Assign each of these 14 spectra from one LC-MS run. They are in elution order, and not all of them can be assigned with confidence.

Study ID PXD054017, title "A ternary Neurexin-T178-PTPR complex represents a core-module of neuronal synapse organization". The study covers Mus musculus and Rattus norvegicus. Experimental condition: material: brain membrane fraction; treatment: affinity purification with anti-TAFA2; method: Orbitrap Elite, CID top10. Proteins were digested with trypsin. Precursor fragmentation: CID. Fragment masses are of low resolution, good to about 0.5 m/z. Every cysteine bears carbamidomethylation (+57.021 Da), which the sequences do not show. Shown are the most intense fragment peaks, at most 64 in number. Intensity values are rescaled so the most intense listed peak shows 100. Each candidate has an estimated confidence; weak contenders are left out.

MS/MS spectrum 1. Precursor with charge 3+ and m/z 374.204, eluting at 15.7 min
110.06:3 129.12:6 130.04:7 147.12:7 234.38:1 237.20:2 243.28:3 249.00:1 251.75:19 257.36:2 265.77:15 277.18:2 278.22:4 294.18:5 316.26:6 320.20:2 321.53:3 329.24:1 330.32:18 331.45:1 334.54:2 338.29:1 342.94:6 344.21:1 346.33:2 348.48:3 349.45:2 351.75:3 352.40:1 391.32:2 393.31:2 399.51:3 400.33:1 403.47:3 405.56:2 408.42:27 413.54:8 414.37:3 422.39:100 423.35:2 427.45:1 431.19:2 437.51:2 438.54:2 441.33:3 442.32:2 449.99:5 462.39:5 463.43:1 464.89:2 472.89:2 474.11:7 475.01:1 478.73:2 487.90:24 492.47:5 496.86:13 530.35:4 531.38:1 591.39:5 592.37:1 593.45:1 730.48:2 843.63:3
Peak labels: 147.12 -> y1 +K | 278.22 -> y2 +M | 391.32 -> y3 +L | 462.39 -> y4 +A | 591.39 -> y5 +E | 492.47 -> y8^2 +RVH | 294.18 -> b2 +HR | 393.31 -> b3 +V | 530.35 -> b4 +H | 265.77 -> b4^2 | 330.32 -> b5^2 +E | 730.48 -> b6 +A | 843.63 -> b7 +L | 422.39 -> b7^2 | 487.90 -> b8^2 +M | 129.12 -> y1-H2O | 463.43 -> y4 isotope | 531.38 -> b4 isotope | 592.37 -> y5 isotope
Hits:
- HRVHEALMK (confidence 0.99)
Modified residues: none
Theoretical neutral mass: 1119.5971 Da

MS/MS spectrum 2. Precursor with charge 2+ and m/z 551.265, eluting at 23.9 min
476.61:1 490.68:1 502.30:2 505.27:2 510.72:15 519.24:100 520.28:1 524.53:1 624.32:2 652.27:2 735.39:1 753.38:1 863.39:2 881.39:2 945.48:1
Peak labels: 505.27 -> b4 | 652.27 -> b5 +F | 624.32 -> a5
Hits:
- RQYGFM(ox)QR (confidence 0.90)
Modified residues: oxidation on M6
Theoretical neutral mass: 1100.5185 Da

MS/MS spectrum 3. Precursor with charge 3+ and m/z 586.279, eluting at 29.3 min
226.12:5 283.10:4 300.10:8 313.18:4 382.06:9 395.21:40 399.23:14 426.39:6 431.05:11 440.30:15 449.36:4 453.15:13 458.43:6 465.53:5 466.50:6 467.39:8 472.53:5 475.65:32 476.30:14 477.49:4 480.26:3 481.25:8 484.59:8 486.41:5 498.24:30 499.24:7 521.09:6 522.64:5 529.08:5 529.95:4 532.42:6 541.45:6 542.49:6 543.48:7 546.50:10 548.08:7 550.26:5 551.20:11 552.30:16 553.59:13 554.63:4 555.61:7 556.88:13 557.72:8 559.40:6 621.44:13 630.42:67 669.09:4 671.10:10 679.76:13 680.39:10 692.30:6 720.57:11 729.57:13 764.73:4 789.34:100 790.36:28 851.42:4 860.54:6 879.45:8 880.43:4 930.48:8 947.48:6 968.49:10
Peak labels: 692.30 -> y6 | 789.34 -> y7 +P | 395.21 -> y7^2 | 860.54 -> y8 +A | 431.05 -> y8^2 | 947.48 -> y9 +S | 630.42 -> y12^2 +SPQ | 679.76 -> y13^2 +V | 729.57 -> y14^2 +V | 300.10 -> b3 +NGQ | 399.23 -> b4 +V | 498.24 -> b5 +V | 449.36 -> b9^2 | 968.49 -> b10 +A | 720.57 -> y14-H2O^2 | 283.10 -> b3-NH3 | 480.26 -> b5-H2O | 481.25 -> b5-NH3 | 879.45 -> b9-H2O | 440.30 -> b9-H2O^2 | 475.65 -> b10-H2O^2 | 621.44 -> y12-H2O^2 or y5 | 499.24 -> b5 isotope | 790.36 -> y7 isotope
Hits:
- NGQVVSPQSAPACAENK (confidence 0.98)
Modified residues: only the fixed ones
Theoretical neutral mass: 1755.8210 Da

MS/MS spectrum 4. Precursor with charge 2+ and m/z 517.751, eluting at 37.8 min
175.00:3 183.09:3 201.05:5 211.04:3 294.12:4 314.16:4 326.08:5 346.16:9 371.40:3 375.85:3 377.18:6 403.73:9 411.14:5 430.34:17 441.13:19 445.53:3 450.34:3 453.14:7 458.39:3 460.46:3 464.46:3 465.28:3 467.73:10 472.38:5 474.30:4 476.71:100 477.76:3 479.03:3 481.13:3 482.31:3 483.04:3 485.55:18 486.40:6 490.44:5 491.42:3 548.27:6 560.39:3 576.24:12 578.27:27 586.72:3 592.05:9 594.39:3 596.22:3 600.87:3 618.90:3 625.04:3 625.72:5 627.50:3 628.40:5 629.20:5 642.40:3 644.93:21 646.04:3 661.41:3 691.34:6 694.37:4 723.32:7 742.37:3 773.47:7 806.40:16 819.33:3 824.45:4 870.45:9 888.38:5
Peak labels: 294.12 -> y2 +M(ox)K | 441.13 -> y3 +F | 578.27 -> y4 +H | 691.34 -> y5 +L | 346.16 -> y5^2 | 806.40 -> y6 +D | 403.73 -> y6^2 | 594.39 -> b5 | 211.04 -> b2-H2O | 326.08 -> b3-H2O | 576.24 -> b5-H2O | 723.32 -> b6-H2O | 870.45 -> b7-H2O | 201.05 -> a2
Hits:
- EVDLHFM(ox)K (confidence 0.99)
Modified residues: oxidation on M7
Theoretical neutral mass: 1033.4903 Da

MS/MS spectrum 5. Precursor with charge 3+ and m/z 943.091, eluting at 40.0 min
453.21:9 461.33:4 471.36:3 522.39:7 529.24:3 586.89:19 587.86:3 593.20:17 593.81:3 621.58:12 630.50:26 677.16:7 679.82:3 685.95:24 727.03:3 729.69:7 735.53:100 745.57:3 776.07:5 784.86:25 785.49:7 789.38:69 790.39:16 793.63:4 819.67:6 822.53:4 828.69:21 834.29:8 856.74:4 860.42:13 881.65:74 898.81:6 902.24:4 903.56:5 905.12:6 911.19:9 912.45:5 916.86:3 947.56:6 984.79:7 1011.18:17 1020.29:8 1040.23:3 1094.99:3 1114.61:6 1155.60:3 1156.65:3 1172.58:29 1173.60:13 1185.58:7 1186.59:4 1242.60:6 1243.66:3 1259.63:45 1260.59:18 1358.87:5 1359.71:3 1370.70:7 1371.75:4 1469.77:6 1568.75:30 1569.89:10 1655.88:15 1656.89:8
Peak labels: 461.33 -> y4 | 789.38 -> y7 +PAC | 860.42 -> y8 +A | 947.56 -> y9 +S | 1172.58 -> y11 +PQ | 586.89 -> y11^2 | 1259.63 -> y12 +S | 630.50 -> y12^2 | 679.82 -> y13^2 +V | 793.63 -> y15^2 +QV | 1114.61 -> b10 | 1185.58 -> b11 +A | 593.20 -> b11^2 | 1370.70 -> b13 +GQ | 685.95 -> b13^2 | 1469.77 -> b14 +V | 735.53 -> b14^2 | 1568.75 -> b15 +V | 784.86 -> b15^2 | 1655.88 -> b16 +S | 828.69 -> b16^2 | 1155.60 -> y11-NH3 | 1011.18 -> b20-H2O^2 | 790.39 -> y7 isotope | 1173.60 -> y11 isotope | 1186.59 -> b11 isotope | 1260.59 -> y12 isotope | 1371.75 -> b13 isotope | 1569.89 -> b15 isotope | 1656.89 -> b16 isotope
Hits:
- (pyro)-QSEPNSMDKNAGQVVSPQSAPACAENK (confidence 0.90)
Modified residues: cyclisation to pyroglutamate on the N-terminus
Theoretical neutral mass: 2826.2549 Da

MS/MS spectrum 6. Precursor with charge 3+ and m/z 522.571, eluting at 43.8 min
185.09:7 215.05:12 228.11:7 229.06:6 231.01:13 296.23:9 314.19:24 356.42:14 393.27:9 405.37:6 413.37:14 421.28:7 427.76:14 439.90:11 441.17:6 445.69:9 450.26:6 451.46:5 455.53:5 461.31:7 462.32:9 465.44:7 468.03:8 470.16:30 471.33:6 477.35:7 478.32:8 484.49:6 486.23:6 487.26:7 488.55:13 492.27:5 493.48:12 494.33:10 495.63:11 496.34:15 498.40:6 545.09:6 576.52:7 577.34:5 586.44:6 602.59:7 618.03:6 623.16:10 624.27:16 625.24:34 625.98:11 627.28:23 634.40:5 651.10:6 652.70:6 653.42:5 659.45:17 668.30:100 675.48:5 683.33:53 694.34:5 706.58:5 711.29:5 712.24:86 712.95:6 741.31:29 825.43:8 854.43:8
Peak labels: 625.24 -> y5 | 712.24 -> y6 +S | 825.43 -> y7 +I | 413.37 -> y7^2 | 470.16 -> y8^2 +N | 668.30 -> y12^2 | 231.01 -> b2 +DD | 627.28 -> b6 | 741.31 -> b7 +N | 854.43 -> b8 +I | 427.76 -> b8^2 | 492.27 -> y4-H2O | 694.34 -> y6-H2O | 659.45 -> y12-H2O^2 | 462.32 -> b9-H2O^2 | 486.23 -> a5
Hits:
- DDPSVINISDEM(ox)SK (confidence 0.90)
Modified residues: oxidation on M12
Theoretical neutral mass: 1564.6927 Da

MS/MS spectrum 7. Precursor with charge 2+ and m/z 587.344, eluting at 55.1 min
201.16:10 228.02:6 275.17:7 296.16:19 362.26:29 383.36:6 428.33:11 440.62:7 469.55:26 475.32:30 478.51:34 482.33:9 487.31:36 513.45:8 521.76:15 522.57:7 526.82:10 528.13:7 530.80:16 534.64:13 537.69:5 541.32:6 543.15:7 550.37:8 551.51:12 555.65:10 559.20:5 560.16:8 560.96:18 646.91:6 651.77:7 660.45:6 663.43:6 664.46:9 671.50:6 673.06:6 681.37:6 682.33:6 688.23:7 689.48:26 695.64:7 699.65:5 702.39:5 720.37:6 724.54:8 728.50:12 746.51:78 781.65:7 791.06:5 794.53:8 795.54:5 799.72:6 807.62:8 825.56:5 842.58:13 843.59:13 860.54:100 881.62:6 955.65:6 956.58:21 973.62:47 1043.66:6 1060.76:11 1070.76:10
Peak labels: 275.17 -> y3 +GAK | 362.26 -> y4 +S | 475.32 -> y5 +L | 689.48 -> y7 +TL | 746.51 -> y8 +G | 860.54 -> y9 +N | 973.62 -> y10 +L | 487.31 -> y10^2 | 1060.76 -> y11 +S | 530.80 -> y11^2 | 201.16 -> b2 +LS | 428.33 -> b4 +LN | 956.58 -> b10 | 728.50 -> y8-H2O | 842.58 -> y9-H2O | 955.65 -> y10-H2O | 478.51 -> y10-H2O^2 | 1043.66 -> y11-NH3 | 296.16 -> b3-H2O | 681.37 -> b7-H2O | 794.53 -> b8-H2O | 881.62 -> b9-H2O
Hits:
- LSLNGTLLSGAK (confidence 0.99)
Modified residues: none
Theoretical neutral mass: 1172.6765 Da

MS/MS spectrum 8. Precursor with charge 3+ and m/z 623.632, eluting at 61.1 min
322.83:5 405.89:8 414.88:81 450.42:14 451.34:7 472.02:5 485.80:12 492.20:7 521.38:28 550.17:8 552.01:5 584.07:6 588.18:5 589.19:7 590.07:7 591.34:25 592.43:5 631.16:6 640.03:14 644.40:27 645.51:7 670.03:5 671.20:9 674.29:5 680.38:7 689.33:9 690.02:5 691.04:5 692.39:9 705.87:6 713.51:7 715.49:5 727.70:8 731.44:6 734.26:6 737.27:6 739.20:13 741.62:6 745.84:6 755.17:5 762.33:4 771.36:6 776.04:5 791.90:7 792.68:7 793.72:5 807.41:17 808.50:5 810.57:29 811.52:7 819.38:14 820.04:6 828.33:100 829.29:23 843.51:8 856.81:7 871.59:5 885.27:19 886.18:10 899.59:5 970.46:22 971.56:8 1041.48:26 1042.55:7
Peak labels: 644.40 -> y6 | 731.44 -> y7 +S | 828.33 -> y8 +P | 414.88 -> y8^2 | 450.42 -> y9^2 +A | 640.03 -> y12^2 +TDY | 689.33 -> y13^2 +V | 819.38 -> y15^2 +FL | 492.20 -> b4 | 591.34 -> b5 +V | 692.39 -> b6 +T | 807.41 -> b7 +D | 970.46 -> b8 +Y | 485.80 -> b8^2 | 1041.48 -> b9 +A | 521.38 -> b9^2 | 405.89 -> y8-H2O^2 | 810.57 -> y15-H2O^2 | 592.43 -> b5 isotope | 645.51 -> y6 isotope | 808.50 -> b7 isotope | 829.29 -> y8 isotope | 971.56 -> b8 isotope | 1042.55 -> b9 isotope
Hits:
- ACFLVTDYAPSPDGSIR (confidence 0.99)
Modified residues: only the fixed ones
Theoretical neutral mass: 1867.8774 Da

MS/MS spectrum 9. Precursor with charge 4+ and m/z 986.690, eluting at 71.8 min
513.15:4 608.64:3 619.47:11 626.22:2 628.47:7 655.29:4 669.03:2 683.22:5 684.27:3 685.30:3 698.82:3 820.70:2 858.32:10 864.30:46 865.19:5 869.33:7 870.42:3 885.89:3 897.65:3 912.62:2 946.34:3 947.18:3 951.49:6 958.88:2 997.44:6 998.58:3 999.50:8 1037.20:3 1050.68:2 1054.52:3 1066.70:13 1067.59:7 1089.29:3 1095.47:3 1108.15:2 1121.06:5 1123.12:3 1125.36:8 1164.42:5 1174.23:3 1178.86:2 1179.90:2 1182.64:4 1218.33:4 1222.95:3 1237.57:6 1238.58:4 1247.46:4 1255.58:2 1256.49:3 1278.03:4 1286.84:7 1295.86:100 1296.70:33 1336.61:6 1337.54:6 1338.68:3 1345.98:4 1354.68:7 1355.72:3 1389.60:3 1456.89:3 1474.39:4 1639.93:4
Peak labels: 864.30 -> y8 | 951.49 -> y9 +S | 1066.70 -> y10 +D | 1182.64 -> y22^2 | 1295.86 -> y24^2 +PE | 1474.39 -> y28^2 | 513.15 -> b4 | 626.22 -> b5 +L | 683.22 -> b6 +G | 869.33 -> b7 +W | 997.44 -> b8 +Q | 1054.52 -> b9 +G | 1255.58 -> b11 +NS | 1354.68 -> b12 +V | 858.32 -> y24-H2O^3 | 619.47 -> b11-H2O^2 | 1337.54 -> b12-NH3 | 684.27 -> b6 isotope | 865.19 -> y8 isotope | 870.42 -> b7 isotope | 998.58 -> b8 isotope | 1067.59 -> y10 isotope | 1338.68 -> b12-NH3 isotope | 1355.72 -> b12 isotope
Hits:
- (ac)-MDHSLGWQGNSVPEDGTEAGIKHFLEDSSDDAELSK (confidence 0.90)
Modified residues: acetylation on the N-terminus
Theoretical neutral mass: 3942.7490 Da

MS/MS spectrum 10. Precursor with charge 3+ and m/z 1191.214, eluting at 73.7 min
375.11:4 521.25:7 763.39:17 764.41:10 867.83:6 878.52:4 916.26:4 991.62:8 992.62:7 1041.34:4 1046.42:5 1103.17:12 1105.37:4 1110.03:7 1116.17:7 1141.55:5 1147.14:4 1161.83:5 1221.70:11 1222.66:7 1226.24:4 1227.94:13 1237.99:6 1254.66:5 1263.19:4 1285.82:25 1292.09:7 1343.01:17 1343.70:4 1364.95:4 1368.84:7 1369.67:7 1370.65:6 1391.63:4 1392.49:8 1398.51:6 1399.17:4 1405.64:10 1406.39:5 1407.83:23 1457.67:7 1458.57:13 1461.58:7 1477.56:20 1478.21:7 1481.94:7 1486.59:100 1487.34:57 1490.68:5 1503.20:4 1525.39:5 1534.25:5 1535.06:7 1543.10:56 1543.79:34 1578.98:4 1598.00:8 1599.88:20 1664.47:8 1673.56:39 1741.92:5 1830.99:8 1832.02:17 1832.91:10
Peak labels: 521.25 -> y3 +CWR | 763.39 -> y5 +EI | 878.52 -> y6 +D | 991.62 -> y7 +L | 1221.70 -> y9 +TE | 1368.84 -> y10 +F | 1481.94 -> y11 +L | 1830.99 -> y14 +PHD | 916.26 -> y14^2 | 1041.34 -> y16^2 +HL | 1227.94 -> y19^2 +DEE | 1343.01 -> y21^2 +DD | 1457.67 -> y23^2 +TE | 1486.59 -> y24^2 +G | 1543.10 -> y25^2 +L | 1741.92 -> b15 | 1046.42 -> b18^2 +PHD | 1405.64 -> b24^2 | 1578.98 -> y12-H2O | 1477.56 -> y24-H2O^2 or y24-NH3^2 | 764.41 -> y5 isotope | 1222.66 -> y9 isotope | 1369.67 -> y10 isotope
Hits:
- VQFILGTEDDDEEHLPHDLFTELDEICWR (confidence 0.50)
- VQFILGTEDDDEEHIPHDLFTELDEICWR (confidence 0.50)

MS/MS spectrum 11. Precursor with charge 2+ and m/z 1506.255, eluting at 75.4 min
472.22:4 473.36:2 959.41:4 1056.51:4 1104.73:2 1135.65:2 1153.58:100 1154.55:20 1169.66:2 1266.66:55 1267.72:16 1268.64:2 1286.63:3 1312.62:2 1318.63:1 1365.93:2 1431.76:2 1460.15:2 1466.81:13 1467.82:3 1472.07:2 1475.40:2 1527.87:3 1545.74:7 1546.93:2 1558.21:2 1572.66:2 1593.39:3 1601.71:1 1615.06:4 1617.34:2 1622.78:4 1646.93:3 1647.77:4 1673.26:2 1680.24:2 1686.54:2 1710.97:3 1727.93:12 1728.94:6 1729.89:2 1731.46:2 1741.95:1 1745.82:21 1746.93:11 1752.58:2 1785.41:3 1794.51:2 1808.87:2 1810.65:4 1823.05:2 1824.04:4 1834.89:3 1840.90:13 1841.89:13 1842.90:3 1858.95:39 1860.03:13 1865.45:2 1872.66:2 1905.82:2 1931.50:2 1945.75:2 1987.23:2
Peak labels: 472.22 -> y4 | 959.41 -> y8 | 1056.51 -> y9 +P | 1153.58 -> y10 +P | 1266.66 -> y11 +L | 1466.81 -> y13 +TV | 1808.87 -> y16 +DQV | 1318.63 -> b12 | 1545.74 -> b14 +QV | 1646.93 -> b15 +T | 1745.82 -> b16 +V | 1858.95 -> b17 +L | 1527.87 -> b14-H2O | 1727.93 -> b16-H2O | 1840.90 -> b17-H2O | 473.36 -> y4 isotope | 1154.55 -> y10 isotope | 1267.72 -> y11 isotope | 1467.82 -> y13 isotope | 1546.93 -> b14 isotope | 1647.77 -> b15 isotope | 1746.93 -> b16 isotope | 1860.03 -> b17 isotope
Hits:
- NDLVSGIDEFLDQVTVLPPGEWDPSIR (confidence 0.90)
Modified residues: none
Theoretical neutral mass: 3010.4924 Da

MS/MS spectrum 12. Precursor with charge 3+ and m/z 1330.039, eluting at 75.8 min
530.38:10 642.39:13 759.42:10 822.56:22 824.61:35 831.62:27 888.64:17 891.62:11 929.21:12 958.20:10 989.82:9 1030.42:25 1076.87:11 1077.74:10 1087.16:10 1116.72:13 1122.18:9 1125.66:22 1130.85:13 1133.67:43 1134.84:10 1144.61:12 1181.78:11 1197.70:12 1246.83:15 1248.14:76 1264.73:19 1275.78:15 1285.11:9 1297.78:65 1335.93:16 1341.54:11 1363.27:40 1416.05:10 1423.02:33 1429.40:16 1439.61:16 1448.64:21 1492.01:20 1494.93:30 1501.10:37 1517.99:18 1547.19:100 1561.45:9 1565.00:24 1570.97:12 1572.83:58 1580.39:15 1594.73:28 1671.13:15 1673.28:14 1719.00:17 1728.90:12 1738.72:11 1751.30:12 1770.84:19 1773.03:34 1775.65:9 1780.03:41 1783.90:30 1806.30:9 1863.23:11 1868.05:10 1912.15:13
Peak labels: 831.62 -> y7 | 888.64 -> y8 +G | 1133.67 -> y11 +GST | 1246.83 -> y12 +L | 1671.13 -> y16 | 1130.85 -> y22^2 | 1248.14 -> y24^2 +AY | 1494.93 -> b15 | 1728.90 -> b17 +AY | 1264.73 -> b25^2 | 1783.90 -> b36^2 | 1116.72 -> y11-NH3 | 989.82 -> y9 or b10 | 1076.87 -> y10 or b11 | 1134.84 -> y11 isotope
Hits:
- ISAIESLFGASM(ox)TGIAYSLFGGQPLTILGSTGPVLVFEK (confidence 0.90)
Modified residues: oxidation on M12
Theoretical neutral mass: 3987.0955 Da

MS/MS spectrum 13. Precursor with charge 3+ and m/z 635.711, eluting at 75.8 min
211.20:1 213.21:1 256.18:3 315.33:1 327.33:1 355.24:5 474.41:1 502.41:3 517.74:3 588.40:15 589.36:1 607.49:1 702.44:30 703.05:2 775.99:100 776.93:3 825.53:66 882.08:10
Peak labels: 588.40 -> y10^2 | 775.99 -> y13^2 +FPM | 517.74 -> y13^3 | 825.53 -> y14^2 +V | 882.08 -> y15^2 +I | 256.18 -> b3 +AAI | 355.24 -> b4 +V | 502.41 -> b5 +F | 702.44 -> y12^2 or a7
Hits:
- AAIVFPMMVLALVFVRK (confidence 0.90)
Modified residues: none
Theoretical neutral mass: 1904.1144 Da

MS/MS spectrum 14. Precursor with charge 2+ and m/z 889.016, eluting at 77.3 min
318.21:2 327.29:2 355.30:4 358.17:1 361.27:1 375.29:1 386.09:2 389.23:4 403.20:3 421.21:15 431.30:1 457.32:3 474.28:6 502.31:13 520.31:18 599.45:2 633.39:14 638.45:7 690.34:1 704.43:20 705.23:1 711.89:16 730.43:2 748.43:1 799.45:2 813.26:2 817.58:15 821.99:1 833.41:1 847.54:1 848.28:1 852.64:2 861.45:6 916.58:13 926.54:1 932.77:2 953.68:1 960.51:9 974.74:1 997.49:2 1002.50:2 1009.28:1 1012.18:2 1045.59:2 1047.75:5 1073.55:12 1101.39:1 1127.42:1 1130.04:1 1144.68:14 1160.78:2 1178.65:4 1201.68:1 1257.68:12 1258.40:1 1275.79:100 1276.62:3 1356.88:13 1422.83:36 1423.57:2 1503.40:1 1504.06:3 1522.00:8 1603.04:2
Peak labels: 421.21 -> y3 +FVR | 520.31 -> y4 +V | 633.39 -> y5 +L | 704.43 -> y6 +A | 817.58 -> y7 +L | 916.58 -> y8 +V | 1047.75 -> y9 +M | 1178.65 -> y10 +M | 1275.79 -> y11 +P | 638.45 -> y11^2 | 1422.83 -> y12 +F | 711.89 -> y12^2 | 1522.00 -> y13 +V | 355.30 -> b4 | 502.31 -> b5 +F | 599.45 -> b6 +P | 861.45 -> b8 +MM | 960.51 -> b9 +V | 1073.55 -> b10 +L | 1144.68 -> b11 +A | 1257.68 -> b12 +L | 1356.88 -> b13 +V | 403.20 -> y3-H2O | 327.29 -> a4 | 474.28 -> a5 | 1045.59 -> a10 | 1276.62 -> y11 isotope
Hits:
- AAIVFPMMVLALVFVR (confidence 0.99)
Modified residues: none
Theoretical neutral mass: 1776.0194 Da